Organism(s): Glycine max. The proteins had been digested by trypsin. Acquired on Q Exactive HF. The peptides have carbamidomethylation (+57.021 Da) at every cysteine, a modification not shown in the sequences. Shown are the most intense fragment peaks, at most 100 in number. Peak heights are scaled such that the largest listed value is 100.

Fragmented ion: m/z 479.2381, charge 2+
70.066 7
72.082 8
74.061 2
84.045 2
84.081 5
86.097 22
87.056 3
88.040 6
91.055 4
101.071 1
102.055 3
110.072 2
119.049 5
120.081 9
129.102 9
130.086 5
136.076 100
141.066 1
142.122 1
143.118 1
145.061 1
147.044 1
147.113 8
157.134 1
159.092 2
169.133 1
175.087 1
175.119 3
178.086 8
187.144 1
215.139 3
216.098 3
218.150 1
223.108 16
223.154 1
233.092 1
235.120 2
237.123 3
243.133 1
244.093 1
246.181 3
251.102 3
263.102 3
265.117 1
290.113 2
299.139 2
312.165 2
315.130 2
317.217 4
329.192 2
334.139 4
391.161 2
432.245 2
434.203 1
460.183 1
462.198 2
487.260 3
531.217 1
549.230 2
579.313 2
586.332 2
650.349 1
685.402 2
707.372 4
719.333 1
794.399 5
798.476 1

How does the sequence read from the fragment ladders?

The neutral mass calculated from the precursor m/z 479.2381 and charge 2+ is 956.462 Da.

With water plus a proton (19.018) as the starting point, the y ladder from the C-terminus reads:
y1 147.113: +128.095 = K
y2 246.181: +99.068 = V
y3 317.217: +71.036 = A
y4 432.245: +115.028 = D
y5 579.313: +147.068 = F
y6 650.349: +71.036 = A
y7 707.372: +57.023 = G
y8 794.399: +87.027 = S
Last y ion to whole peptide (MH+): 163.07 = Y

Peptide match YSGAFDAVK; calc. mass 956.460 Da.

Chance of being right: 99%
Fragment ions:
* 72.082 = Imm-V
* 84.081 = Imm-K-17
* 88.040 = Imm-D
* 120.081 = Imm-F
* 129.102 = y(1)-18
* 130.086 = y(1)-17
* 136.076 = Imm-Y
* 145.061 = internal SG
* 147.113 = y(1)
* 216.098 = internal SGA
* 223.108 = a(2)
* 233.092 = b(2)-18
* 246.181 = y(2)
* 251.102 = b(2)
* 263.102 = internal FD
* 290.113 = b(3)-18
* 317.217 = y(3)
* 334.139 = internal AFD
* 391.161 = internal GAFD
* 432.245 = y(4)
* 579.313 = y(5)
* 650.349 = y(6)
* 707.372 = y(7)
* 794.399 = y(8)